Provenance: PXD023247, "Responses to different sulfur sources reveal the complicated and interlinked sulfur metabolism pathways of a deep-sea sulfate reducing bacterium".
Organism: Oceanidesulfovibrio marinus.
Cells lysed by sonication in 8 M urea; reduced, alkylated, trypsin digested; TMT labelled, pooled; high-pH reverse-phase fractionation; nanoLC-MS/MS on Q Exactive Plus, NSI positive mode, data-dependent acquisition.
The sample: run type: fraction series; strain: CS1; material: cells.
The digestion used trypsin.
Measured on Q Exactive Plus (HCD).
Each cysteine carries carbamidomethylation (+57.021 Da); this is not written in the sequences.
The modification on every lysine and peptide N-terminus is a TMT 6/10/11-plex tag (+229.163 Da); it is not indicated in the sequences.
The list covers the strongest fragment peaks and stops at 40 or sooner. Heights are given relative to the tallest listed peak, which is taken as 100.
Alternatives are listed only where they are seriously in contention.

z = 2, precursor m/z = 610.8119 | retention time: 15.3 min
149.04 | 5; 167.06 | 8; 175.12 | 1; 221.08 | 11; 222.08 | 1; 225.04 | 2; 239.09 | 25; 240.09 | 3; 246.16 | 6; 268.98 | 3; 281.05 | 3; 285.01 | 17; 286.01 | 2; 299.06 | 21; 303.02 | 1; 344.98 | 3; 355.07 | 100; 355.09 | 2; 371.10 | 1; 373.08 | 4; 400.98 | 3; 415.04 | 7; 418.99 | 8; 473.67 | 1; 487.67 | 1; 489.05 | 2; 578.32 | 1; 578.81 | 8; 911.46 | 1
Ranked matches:
  EGM[Oxidation]SPLDAR [90%]
PTMs: oxidation on M3
Matched intensity: 7%
Cleavages seen: 2 of 8
Protein match: GTPase Der (der, A0ABX6NJX6)
Position in protein: 111-119
Observed mass: 1219.609 Da
Residues whose order the peaks leave open: E1-D7
Peak labels:
m/z 175.12: y1
m/z 246.16: y2
m/z 911.46: b7-CH4SO
m/z 578.81: p-CH4SO++